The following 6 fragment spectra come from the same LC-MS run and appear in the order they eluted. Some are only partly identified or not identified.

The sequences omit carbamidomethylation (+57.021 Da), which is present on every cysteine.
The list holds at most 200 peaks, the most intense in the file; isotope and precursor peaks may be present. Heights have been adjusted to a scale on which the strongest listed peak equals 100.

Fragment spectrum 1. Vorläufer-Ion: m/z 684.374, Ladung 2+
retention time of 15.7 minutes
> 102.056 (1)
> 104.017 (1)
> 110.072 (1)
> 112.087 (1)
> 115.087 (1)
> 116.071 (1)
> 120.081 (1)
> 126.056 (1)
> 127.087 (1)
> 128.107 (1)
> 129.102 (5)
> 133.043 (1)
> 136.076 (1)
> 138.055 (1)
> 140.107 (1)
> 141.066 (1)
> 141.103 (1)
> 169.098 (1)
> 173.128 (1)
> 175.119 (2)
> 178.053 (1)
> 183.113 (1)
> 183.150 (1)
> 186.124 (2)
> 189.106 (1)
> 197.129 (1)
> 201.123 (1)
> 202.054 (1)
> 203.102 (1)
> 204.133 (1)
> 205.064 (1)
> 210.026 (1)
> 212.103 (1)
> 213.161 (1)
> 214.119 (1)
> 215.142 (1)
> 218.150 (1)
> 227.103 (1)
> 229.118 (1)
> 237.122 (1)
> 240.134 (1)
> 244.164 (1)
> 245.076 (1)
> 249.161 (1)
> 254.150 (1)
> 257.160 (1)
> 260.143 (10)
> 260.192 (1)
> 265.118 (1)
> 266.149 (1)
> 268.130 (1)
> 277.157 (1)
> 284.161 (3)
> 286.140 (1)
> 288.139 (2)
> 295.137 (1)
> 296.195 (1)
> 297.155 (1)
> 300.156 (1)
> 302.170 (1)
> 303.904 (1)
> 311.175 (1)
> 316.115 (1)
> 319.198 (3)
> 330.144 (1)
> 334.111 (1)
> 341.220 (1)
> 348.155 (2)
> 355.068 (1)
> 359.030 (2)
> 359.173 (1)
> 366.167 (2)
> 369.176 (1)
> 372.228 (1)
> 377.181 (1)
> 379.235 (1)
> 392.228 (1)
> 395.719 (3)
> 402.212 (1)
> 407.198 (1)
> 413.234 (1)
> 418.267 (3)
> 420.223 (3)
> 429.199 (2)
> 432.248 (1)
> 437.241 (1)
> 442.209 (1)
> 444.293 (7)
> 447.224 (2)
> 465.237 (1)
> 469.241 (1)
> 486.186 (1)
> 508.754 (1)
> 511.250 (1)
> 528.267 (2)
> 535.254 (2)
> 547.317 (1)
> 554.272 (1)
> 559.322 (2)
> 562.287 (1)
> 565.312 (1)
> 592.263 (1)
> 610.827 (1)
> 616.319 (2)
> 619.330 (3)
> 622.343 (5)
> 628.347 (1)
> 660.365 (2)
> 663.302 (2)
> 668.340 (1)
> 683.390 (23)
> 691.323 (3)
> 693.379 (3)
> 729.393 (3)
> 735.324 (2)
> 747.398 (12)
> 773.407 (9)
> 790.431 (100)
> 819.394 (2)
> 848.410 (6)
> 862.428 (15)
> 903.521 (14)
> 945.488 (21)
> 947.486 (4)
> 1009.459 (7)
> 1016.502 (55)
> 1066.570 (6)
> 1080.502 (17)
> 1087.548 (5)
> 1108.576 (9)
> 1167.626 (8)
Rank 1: VTTYLPAGGPHVR
Estimated confidence: high
Monoisotopic mass: 1366.7357 Da | Intensity explained: 39% | Backbone bonds with an ion: 7 of 12 | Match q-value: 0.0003 | From protein: Biotin carboxylase (PPAR00522_LOCUS12095, A0A7S0YER7) | Residues the ladder does not order: V1-T2, G8-V12
Fragment ions: 175.119 [y1+ +R], 622.343 [y6+], 693.379 [y7+ +A], 790.431 [y8+ +P], 395.719 [y8++], 903.521 [y9+ +L], 1066.570 [y10+ +Y], 1167.626 [y11+ +T], 201.123 [b2+ +VT], 302.170 [b3+ +T], 465.237 [b4+ +Y], 257.160 [y2-NH3+], 773.407 [y8-NH3+], 183.113 [b2-H2O+], 284.161 [b3-H2O+], 447.224 [b4-H2O+], 173.128 [a2+], 437.241 [a4+], 141.103 [internal-PA-CO], 169.098 [internal-PA], 203.102 [internal-TT], 212.103 [internal-GGP], 237.122 [internal-TY-CO], 249.161 [internal-YL-CO], 265.118 [internal-TY], 277.157 [internal-YL], 348.155 [internal-TTY-H2O], 366.167 [internal-TTY], 110.072 [imm(H)], 112.087 [imm(R-NH3)], 136.076 [imm(Y)]

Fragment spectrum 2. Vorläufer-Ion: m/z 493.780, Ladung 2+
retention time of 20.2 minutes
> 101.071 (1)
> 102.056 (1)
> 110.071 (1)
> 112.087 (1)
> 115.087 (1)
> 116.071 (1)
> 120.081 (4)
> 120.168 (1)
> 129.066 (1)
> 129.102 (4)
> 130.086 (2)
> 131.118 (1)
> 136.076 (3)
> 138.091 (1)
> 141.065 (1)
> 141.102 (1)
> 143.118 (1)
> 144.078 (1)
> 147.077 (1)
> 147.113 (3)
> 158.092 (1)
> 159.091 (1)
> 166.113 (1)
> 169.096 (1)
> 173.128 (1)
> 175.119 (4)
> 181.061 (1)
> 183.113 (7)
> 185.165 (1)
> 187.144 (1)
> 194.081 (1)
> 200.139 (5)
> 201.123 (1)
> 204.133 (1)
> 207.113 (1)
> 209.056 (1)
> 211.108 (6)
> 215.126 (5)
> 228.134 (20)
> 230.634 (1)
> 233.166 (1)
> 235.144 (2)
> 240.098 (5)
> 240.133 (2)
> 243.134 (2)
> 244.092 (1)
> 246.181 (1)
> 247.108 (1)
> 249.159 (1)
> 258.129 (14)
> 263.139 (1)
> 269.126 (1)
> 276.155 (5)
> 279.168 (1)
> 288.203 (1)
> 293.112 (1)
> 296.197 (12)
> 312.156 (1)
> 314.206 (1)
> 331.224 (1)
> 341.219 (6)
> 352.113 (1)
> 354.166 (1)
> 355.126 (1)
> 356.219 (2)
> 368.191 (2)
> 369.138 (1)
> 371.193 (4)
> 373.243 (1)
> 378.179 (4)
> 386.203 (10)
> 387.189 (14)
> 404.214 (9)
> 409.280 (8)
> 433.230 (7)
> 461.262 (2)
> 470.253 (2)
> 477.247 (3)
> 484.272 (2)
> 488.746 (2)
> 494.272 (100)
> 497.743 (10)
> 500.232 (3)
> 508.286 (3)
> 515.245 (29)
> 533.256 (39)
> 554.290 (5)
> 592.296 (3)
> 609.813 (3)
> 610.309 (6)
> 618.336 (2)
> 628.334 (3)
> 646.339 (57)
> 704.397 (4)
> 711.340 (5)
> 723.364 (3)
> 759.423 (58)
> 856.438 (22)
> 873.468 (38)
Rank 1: LNLLEQEK
Estimated confidence: high
Monoisotopic mass: 985.5444 Da | Intensity explained: 59% | Backbone bonds with an ion: 7 of 7 | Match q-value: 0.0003 | From protein: Uncharacterized protein (PPAR00522_LOCUS2687, A0A7S0YAU0) | Residues the ladder does not order: none
Fragment ions: 147.113 [y1+ +K], 276.155 [y2+ +E], 404.214 [y3+ +Q], 533.256 [y4+ +E], 646.339 [y5+ +L], 759.423 [y6+ +L], 873.468 [y7+ +N], 228.134 [b2+ +LN], 341.219 [b3+ +L], 129.102 [y1-H2O+], 130.086 [y1-NH3+], 386.203 [y3-H2O+], 387.189 [y3-NH3+], 515.245 [y4-H2O+], 258.129 [y4-H2O++], 628.334 [y5-H2O+], 856.438 [y7-NH3+], 211.108 [b2-NH3+], 200.139 [a2+], 243.134 [internal-LE], 356.219 [internal-LLE], 371.193 [internal-LEQ], 500.232 [internal-LEQE], 101.071 [imm(Q)], 102.056 [imm(E)]

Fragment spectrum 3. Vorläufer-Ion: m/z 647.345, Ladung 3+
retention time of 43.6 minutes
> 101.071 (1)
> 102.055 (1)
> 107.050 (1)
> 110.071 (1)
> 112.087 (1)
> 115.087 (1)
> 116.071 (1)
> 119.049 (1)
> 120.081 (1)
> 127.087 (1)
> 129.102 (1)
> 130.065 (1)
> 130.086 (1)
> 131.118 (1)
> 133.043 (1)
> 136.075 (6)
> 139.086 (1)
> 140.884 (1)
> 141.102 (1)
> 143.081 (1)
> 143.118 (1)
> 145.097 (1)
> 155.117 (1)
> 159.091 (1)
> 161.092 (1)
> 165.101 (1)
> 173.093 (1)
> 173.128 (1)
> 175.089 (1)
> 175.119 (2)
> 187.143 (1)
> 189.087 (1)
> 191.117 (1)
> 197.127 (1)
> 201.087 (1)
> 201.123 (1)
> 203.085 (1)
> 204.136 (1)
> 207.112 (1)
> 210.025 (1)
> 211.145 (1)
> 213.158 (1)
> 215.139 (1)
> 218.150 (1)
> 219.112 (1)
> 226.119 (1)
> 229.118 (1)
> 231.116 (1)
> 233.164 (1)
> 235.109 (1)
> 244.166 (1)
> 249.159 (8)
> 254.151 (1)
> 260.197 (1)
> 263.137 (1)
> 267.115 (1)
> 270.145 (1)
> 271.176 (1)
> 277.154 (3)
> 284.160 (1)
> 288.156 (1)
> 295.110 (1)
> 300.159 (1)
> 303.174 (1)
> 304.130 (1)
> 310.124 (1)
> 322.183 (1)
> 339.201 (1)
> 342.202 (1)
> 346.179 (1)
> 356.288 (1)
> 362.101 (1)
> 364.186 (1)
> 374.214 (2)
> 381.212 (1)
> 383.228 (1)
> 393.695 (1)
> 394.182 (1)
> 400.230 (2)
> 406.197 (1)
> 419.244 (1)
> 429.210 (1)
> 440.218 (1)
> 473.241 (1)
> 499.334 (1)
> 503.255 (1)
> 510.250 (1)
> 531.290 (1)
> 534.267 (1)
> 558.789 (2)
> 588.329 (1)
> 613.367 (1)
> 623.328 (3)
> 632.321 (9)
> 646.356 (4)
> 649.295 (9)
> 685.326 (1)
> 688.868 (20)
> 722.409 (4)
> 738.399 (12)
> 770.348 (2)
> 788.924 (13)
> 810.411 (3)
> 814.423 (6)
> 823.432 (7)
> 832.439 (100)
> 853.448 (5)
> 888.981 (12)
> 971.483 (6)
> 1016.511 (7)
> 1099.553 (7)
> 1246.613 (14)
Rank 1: YLSTVLFQSLREEAQR
Estimated confidence: high
Monoisotopic mass: 1939.0163 Da | Intensity explained: 78% | Backbone bonds with an ion: 11 of 15 | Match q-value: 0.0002 | From protein: Cysteine synthase (A6XGU8) | Residues the ladder does not order: Q8-E12
Fragment ions: 175.119 [y1+ +R], 303.174 [y2+ +Q], 374.214 [y3+ +A], 503.255 [y4+ +E], 558.789 [y9++], 632.321 [y10++ +F], 688.868 [y11++ +L], 738.399 [y12++ +V], 788.924 [y13++ +T], 832.439 [y14++ +S], 888.981 [y15++ +L], 277.154 [b2+ +YL], 364.186 [b3+ +S], 971.483 [y8-NH3+], 1099.553 [y9-NH3+], 1246.613 [y10-NH3+], 823.432 [y14-H2O++], 346.179 [b3-H2O+], 249.159 [a2+], 161.092 [internal-ST-CO], 173.093 [internal-EA-CO], 173.128 [internal-LS-CO], 189.087 [internal-ST], 201.087 [internal-EA], 201.123 [internal-LS], 213.158 [internal-VL], 270.145 [internal-STV-H2O], 288.156 [internal-STV], 101.071 [imm(Q)], 102.055 [imm(E)], 112.087 [imm(R-NH3)], 120.081 [imm(F)], 136.075 [imm(Y)]

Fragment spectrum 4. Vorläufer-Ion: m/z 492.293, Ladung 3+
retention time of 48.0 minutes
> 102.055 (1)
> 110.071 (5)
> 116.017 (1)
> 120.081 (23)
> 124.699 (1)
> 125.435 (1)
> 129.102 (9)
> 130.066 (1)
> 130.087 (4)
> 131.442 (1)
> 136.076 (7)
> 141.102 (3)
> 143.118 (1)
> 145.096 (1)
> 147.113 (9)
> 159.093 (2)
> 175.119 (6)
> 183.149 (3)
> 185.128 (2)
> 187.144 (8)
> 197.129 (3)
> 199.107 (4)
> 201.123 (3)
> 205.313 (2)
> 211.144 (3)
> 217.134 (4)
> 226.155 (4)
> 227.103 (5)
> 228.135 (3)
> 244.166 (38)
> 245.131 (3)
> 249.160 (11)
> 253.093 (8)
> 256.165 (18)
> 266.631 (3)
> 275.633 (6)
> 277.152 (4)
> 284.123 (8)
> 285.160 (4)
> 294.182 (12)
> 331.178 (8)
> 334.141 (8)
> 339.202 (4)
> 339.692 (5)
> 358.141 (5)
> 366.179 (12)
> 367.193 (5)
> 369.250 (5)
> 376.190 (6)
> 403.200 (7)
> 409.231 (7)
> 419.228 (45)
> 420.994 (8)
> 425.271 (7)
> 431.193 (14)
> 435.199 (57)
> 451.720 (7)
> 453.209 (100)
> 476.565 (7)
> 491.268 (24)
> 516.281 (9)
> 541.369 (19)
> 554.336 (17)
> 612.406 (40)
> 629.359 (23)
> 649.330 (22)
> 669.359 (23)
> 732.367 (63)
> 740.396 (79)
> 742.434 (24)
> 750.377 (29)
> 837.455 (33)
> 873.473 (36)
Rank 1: HDLSPVTLAALLPK
Estimated confidence: high
Monoisotopic mass: 1473.8555 Da | Intensity explained: 47% | Backbone bonds with an ion: 10 of 13 | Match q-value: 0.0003 | Residues the ladder does not order: H1-D2, A10-L12
Fragment ions: 147.113 [y1+ +K], 244.166 [y2+ +P], 541.369 [y5+ +ALL], 612.406 [y6+ +A], 253.093 [b2+ +HD], 366.179 [b3+ +L], 453.209 [b4+ +S], 275.633 [b5++ +P], 649.330 [b6+ +V], 750.377 [b7+ +T], 129.102 [y1-H2O+], 130.087 [y1-NH3+], 226.155 [y2-H2O+], 435.199 [b4-H2O+], 266.631 [b5-H2O++], 732.367 [b7-H2O+], 183.149 [internal-LP-CO], 185.128 [internal-LA], 197.129 [internal-PV], 201.123 [internal-LS], 211.144 [internal-LP], 256.165 [internal-LAA], 369.250 [internal-LAAL], 110.071 [imm(H)]

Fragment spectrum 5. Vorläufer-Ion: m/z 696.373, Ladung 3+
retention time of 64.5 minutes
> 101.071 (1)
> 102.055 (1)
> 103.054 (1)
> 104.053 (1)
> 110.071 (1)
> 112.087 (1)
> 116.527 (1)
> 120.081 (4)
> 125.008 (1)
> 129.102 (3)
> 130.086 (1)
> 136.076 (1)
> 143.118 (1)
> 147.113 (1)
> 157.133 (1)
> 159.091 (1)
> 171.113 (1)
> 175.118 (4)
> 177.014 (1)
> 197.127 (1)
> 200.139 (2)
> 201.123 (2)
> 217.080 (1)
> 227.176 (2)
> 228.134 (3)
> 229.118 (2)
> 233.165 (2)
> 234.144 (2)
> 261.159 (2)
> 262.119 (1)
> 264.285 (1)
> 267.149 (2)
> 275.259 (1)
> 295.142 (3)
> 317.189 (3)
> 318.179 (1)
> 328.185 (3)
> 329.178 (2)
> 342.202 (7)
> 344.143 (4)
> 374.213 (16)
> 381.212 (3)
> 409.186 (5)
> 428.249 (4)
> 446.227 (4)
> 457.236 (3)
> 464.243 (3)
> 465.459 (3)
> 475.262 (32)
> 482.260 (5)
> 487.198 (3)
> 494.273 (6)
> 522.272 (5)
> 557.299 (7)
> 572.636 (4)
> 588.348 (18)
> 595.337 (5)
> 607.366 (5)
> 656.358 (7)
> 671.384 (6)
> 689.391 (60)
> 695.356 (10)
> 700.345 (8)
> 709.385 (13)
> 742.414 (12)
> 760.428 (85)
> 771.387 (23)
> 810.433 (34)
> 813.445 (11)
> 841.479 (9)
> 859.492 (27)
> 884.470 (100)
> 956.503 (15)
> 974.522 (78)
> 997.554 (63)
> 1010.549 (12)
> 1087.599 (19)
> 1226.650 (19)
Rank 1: FFNIILDDVSITNLTFSK
Estimated confidence: fairly high
Monoisotopic mass: 2086.0987 Da | Intensity explained: 13% | Backbone bonds with an ion: 11 of 17 | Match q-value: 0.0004 | Residues the ladder does not order: I5-V9, S10-I11
Fragment ions: 147.113 [y1+ +K], 234.144 [y2+ +S], 381.212 [y3+ +F], 482.260 [y4+ +T], 595.337 [y5+ +L], 709.385 [y6+ +N], 810.433 [y7+ +T], 1010.549 [y9+ +SI], 295.142 [b2+ +FF], 409.186 [b3+ +N], 522.272 [b4+ +I], 129.102 [y1-H2O+], 130.086 [y1-NH3+], 464.243 [y4-H2O+], 267.149 [a2+], 494.273 [a4+], 120.081 [imm(F)]

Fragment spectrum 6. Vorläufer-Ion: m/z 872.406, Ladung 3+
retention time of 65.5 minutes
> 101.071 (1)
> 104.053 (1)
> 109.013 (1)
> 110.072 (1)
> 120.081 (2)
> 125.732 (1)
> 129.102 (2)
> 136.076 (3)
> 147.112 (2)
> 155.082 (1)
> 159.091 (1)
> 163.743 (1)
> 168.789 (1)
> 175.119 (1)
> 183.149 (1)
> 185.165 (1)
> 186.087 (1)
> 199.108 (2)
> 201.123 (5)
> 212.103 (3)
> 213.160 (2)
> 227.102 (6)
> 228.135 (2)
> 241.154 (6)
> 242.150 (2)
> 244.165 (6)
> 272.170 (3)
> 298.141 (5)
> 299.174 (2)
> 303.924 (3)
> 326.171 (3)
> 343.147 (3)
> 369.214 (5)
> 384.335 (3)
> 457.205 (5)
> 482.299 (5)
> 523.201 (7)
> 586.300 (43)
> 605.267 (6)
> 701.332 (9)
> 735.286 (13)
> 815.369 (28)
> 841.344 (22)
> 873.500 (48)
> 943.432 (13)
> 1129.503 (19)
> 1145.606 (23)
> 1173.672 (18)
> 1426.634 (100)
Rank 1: DLPEVM[Oxidation]MMLIPEAWQNDPNMPK
Estimated confidence: very low
Next best: DLPEVMM[Oxidation]MLIPEAWQNDPNMPK [very low]; DLPEVMMM[Oxidation]LIPEAWQNDPNMPK [very low]
Same sequence; the site is what is uncertain.
Fragment ions for the first candidate: 147.112 [y1+ +K], 244.165 [y2+ +P], 586.300 [y5+ +PNM], 701.332 [y6+ +D], 815.369 [y7+ +N], 943.432 [y8+ +Q], 1129.503 [y9+ +W], 1426.634 [y12+ +PEA], 326.171 [b3+ +DLP], 129.102 [y1-H2O+], 201.123 [a2+], 199.108 [internal-PE-CO], 212.103 [internal-PN], 227.102 [internal-PE], 298.141 [internal-PEA], 735.286 [internal-PEVM[Oxidation]MM], 101.071 [imm(Q)], 104.053 [imm(M)], 159.091 [imm(W)]

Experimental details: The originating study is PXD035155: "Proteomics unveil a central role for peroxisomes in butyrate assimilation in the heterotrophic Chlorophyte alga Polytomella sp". The sample was obtained from Polytomella sp. SAG 198.80. Conditions of this sample: strain: SAG 198.80; material: cells; medium: HBP medium with butyrate (1 gC/L); time: exponential growth phase. Digestion was done with trypsin. The measurements were made on Q Exactive HF.